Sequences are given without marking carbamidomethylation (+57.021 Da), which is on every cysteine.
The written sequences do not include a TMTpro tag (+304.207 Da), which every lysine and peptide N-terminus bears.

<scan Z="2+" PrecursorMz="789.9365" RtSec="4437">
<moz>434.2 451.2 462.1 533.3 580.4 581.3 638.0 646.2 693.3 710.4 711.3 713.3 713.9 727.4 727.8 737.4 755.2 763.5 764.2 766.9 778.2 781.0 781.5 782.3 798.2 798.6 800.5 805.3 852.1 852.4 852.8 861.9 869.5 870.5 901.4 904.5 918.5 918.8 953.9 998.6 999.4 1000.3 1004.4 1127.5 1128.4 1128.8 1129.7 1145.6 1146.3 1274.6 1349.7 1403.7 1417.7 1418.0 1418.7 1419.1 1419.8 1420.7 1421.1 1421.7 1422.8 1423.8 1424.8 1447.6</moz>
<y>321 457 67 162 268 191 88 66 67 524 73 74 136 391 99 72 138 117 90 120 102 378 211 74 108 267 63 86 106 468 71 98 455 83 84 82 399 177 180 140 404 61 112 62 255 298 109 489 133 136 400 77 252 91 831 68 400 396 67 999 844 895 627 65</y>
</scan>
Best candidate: EFEAAFEK
ID confidence: very high, 99%
Formula: C61[13C]14H113N11[15N]4O21; Explained intensity: 35%; Bonds covered: 7 of 7; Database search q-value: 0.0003; Species: Streptomyces formicae; Neutral mass: 1577.858 Da; Order not shown by the fragments: none
Labelled peaks: b1 (434.2), y1 (451.2), y2 (580.4), b3-NH3 (693.3), b3 (710.4), b3 13C (711.3), y3 (727.4), b4-H2O (763.5), precursor-H2O^2+ (781.0), y4 (798.6), b5 (852.4), y5 (869.5), y5 13C (870.5), y6 (998.6), b6 (999.4), b6 13C (1000.3), y7-H2O (1127.5), b7 (1128.4), y7 (1145.6)

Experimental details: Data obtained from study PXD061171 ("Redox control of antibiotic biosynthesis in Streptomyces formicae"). Species: Streptomyces formicae. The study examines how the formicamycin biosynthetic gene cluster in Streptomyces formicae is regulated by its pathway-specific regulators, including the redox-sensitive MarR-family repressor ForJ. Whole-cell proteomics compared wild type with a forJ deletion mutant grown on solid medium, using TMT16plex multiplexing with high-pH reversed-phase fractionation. Sample conditions: material: whole-cell biomass; medium: SFM agar; time: 5 days growth. The proteins had been digested by trypsin. Measured on Orbitrap Eclipse (CID). The fragment scans are low resolution (about ±0.5 m/z).